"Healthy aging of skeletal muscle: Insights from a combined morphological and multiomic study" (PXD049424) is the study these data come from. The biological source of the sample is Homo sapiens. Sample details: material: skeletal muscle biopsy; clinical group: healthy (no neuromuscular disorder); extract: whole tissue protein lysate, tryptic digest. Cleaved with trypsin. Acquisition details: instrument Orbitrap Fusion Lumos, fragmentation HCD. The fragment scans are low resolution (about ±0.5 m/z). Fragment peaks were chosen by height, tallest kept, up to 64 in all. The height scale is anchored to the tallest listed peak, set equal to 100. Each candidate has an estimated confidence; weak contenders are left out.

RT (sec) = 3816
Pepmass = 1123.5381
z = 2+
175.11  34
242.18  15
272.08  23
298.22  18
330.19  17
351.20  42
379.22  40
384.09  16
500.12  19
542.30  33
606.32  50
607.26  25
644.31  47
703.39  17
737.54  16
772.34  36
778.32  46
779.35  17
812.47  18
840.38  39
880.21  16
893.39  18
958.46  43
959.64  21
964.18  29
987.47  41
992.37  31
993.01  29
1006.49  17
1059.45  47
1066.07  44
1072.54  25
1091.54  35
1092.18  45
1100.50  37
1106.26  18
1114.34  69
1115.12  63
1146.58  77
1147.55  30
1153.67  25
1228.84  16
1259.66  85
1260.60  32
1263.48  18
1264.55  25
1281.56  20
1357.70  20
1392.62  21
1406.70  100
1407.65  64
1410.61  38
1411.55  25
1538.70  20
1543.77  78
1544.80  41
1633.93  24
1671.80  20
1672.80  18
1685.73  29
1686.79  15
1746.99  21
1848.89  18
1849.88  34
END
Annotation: y1 175.11; y5 644.31; y6 772.34; y8 958.46; y9 1059.45; y10 1146.58; y11 1259.66; y12 1406.70; y13 1543.77; y14 1671.80; y15^2+ 880.21; y17^2+ 964.18; y18^2+ 992.37; y19^2+ 1066.07; b7 703.39; b8 840.38; b9 987.47; b10 1100.50; b13-18 1357.70; a8 812.47; a10 1072.54; precursor-18^2+ 1114.34; y8 isotope 959.64; y10 isotope 1147.55; y11 isotope 1260.60; y12 isotope 1407.65; y13 isotope 1544.80; y14 isotope 1672.80
Hits:
- DFGPASQHFLSTSVQGPWER (very high)
Mods: none
Molecular formula: C101H144N28O31
Calculated mass: 2245.0552 Da
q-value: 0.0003
From protein: Dystrophin (DMD, P11532)
Position in protein: 3044-3063
Species: Homo sapiens
Order not shown by the fragments: P4-A5, S13-V14, G16-E19